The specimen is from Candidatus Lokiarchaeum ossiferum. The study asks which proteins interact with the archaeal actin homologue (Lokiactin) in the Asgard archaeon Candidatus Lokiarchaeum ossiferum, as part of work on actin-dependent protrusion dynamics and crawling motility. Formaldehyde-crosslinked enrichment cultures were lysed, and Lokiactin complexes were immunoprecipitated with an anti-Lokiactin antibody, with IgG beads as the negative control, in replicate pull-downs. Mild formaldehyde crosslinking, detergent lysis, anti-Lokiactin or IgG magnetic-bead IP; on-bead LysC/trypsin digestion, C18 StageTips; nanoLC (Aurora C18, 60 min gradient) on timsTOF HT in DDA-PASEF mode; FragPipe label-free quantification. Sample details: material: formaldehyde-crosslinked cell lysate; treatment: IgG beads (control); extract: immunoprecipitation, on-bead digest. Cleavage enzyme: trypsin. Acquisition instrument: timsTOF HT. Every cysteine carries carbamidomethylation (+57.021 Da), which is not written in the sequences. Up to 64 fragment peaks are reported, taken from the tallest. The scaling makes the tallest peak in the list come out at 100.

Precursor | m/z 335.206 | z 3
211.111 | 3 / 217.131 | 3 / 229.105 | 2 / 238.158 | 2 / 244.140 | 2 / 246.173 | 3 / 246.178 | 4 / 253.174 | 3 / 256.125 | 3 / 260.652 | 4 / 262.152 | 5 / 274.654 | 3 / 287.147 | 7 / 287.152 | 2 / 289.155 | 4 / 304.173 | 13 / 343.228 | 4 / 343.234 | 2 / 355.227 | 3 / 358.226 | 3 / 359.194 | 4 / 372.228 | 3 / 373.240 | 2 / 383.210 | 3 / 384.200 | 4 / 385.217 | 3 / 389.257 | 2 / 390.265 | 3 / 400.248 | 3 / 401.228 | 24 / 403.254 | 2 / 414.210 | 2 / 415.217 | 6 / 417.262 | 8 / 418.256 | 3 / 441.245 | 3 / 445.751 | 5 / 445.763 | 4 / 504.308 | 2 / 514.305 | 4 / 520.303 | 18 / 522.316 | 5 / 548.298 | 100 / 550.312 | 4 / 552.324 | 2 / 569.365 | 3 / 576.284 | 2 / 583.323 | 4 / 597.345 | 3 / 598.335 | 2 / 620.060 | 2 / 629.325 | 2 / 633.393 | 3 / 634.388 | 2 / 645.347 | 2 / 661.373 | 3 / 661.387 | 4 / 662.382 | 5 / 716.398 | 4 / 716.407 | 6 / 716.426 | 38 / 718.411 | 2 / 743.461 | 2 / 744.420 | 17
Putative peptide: LFRPFPVK (confidence 0.90)
PTMs: none | Calculated monoisotopic mass: 1002.6015 Da | Matched intensity: 8% | Bonds covered: 6 of 7 | Protein: Ketoisovalerate oxidoreductase subunit VorA (NEF87_002289, A0ABY6HU73) | Protein's organism: Candidatus Lokiarchaeum | Precursor neutral mass: 1002.596 Da | Residues the ladder does not order: V7-K8
Fragment matches: 246.178 (y2); 343.234 (y3); 743.461 (y6); 372.228 (y6++); 445.763 (y7++); 417.262 (b3); 514.305 (b4); 661.387 (b5)